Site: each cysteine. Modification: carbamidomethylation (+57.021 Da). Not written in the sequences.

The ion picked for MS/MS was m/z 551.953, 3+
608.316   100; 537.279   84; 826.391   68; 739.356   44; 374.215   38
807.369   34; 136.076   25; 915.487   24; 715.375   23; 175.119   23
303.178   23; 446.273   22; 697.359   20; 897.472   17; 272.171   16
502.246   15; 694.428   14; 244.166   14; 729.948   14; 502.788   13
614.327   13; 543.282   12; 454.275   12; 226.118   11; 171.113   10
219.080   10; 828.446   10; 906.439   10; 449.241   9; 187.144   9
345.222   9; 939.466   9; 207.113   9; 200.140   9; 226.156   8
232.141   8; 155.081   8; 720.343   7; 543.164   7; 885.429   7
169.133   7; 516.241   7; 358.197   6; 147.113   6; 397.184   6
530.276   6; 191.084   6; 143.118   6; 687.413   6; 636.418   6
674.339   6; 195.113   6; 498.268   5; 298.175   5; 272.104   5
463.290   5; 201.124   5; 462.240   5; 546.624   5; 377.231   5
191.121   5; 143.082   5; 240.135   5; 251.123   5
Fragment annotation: {"175.119": "y1 +R", "303.178": "y3 +GA", "374.215": "y4 +A", "537.279": "y5 +Y", "608.316": "y6 +A", "739.356": "y7 +M", "826.391": "y8 +S", "939.466": "y9 +L", "200.140": "b2 +AK", "614.327": "b8", "715.375": "b9 +T", "915.487": "b11 +LS", "697.359": "b9-H2O", "897.472": "b11-H2O", "449.241": "b11-H2O++", "191.084": "int SM-CO", "201.124": "int LS", "219.080": "int SM", "136.076": "Y immonium"}
Best hit: AKAGAGSATLSMAYAGAR (confidence 0.99)
PTMs: none | Chemical formula: C69H116N22O23S | Calculated mass: 1652.8304 Da | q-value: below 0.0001 | Source protein: Malate dehydrogenase, mitochondrial (Mdh2, P08249) | Location: 240-257 | Organism: Mus musculus | Stretches of unproven order: A1-K2, A3-A8, G16-A17

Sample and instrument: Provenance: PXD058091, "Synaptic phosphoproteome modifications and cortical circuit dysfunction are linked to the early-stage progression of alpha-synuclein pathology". The sample originates from Mus musculus. Digest: trypsin. Spectra from Orbitrap Fusion Lumos, fragmentation method HCD.